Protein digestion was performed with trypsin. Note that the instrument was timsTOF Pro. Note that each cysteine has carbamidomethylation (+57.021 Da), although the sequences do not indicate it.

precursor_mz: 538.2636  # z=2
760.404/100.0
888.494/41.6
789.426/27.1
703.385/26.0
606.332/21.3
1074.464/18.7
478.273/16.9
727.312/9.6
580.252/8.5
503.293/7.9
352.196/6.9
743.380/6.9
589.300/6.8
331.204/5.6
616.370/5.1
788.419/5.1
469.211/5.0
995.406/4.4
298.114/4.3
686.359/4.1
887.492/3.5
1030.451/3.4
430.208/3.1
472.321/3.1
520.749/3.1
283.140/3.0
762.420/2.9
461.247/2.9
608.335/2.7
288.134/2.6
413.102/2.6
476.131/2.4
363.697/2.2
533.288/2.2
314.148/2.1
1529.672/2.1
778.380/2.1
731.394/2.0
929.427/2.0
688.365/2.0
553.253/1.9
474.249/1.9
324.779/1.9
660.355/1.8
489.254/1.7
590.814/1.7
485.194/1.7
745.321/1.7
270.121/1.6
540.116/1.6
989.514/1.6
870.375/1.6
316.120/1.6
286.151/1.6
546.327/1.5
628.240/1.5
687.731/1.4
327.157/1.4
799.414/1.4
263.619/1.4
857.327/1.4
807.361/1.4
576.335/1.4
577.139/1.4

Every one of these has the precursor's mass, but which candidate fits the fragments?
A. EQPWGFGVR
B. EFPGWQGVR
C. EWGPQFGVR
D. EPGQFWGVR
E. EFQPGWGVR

EWGPQFGVR, choice C. Matched b and y ions stand at 3 for A, 3 for B, 7 for C, 2 for D and 3 for E.

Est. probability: 0.99
Assigned peaks: 331.204 y3, 478.273 y4, 606.332 y5, 703.385 y6, 352.196 y6^2, 760.404 y7, 745.321 b6, 461.247 y4-17, 589.300 y5-17, 686.359 y6-17, 743.380 y7-17, 298.114 b2-18, 580.252 b5-18, 727.312 b6-18, 288.134 a2, 283.140 internal GPQ, 430.208 internal GPQF